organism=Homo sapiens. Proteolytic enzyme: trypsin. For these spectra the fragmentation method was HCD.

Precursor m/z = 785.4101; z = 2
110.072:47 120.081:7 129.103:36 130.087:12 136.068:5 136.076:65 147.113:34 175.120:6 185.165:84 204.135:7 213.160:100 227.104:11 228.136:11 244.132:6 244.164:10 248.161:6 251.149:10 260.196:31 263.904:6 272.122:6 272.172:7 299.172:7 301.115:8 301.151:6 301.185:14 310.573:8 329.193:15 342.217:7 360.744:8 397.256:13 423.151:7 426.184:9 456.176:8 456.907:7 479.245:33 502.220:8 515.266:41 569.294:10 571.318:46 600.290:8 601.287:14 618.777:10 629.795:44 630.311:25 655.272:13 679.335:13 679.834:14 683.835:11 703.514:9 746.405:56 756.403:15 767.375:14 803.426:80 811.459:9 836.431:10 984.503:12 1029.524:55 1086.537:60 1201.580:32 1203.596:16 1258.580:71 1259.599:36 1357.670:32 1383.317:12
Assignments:
ion	m/z
y(1) +K	147.113
y(2) +G	204.135
y(5) +SST	479.245
y(8) +PGL	746.405
y(9) +G	803.426
y(11) +PE	1029.524
y(11)++	515.266
y(12) +G	1086.537
y(13) +N(deam)	1201.580
y(13)++	601.287
y(14) +G	1258.580
y(14)++	629.795
y(15) +V	1357.670
y(15)++	679.335
b(2) +LV	213.160
y(1)-H2O	129.103
y(1)-NH3	130.087
a(2)	185.165
internal PE	227.104
internal VGN(deam)	272.122
y(15)++ M+1	679.834
Best candidate: LVVGN(deam)GPEGPGLSSTGK
ID confidence: 0.99
Molecular formula: C67H112N18O25
Theoretical neutral mass: 1568.8046 Da
Explained intensity: 58%
Backbone bonds with an ion: 10 of 16
Protein match: Serine/threonine-protein kinase haspin (HASPIN, Q8TF76)
Protein's organism: Homo sapiens
Observed mass: 1568.806 Da